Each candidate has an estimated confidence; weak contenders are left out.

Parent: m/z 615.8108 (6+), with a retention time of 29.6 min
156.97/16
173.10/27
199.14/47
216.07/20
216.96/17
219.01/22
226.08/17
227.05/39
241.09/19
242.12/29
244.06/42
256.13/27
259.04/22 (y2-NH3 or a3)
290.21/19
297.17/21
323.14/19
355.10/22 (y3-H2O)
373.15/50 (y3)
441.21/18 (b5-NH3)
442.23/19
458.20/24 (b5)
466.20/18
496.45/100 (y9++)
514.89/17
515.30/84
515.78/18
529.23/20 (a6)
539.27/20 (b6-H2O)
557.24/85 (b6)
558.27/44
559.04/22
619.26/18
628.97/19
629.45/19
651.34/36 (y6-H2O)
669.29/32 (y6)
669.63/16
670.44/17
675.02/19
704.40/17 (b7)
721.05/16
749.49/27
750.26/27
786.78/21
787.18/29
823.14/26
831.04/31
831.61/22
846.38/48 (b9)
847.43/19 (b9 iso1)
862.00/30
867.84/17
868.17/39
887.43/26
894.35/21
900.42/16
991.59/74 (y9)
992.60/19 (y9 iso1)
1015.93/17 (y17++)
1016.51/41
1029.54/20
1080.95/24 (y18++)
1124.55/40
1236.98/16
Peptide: TKGGNVFAALIQDQSEEEEEEEKHPPKPAKPEK
Confidence in the match: high, 90%
Monoisotopic mass: 3688.8220 Da | Matched intensity: 36% | Protein match: ATP-binding cassette sub-family F member 1 (ABCF1, Q8NE71) | Taxon: Homo sapiens | Precursor neutral mass: 3688.821 Da | Order taken from the database: T1-N5, L10-S15, E17-H24, P25-K27, P28-K30, P31-K33

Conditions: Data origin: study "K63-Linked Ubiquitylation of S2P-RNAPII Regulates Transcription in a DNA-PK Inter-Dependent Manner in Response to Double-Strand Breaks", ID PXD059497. Species of origin: Homo sapiens. Sample conditions: strain: U2OS; material: cell lysate immunoprecipitate; treatment: neocarzinostatin; time: 2 h; antibody: control IgG; extract: immunoprecipitation, on-bead digestion. The protein sample was treated with trypsin for digestion. Precursors were fragmented using HCD; instrument: Orbitrap Fusion Lumos. Fragment masses are of low resolution, good to about 0.5 m/z.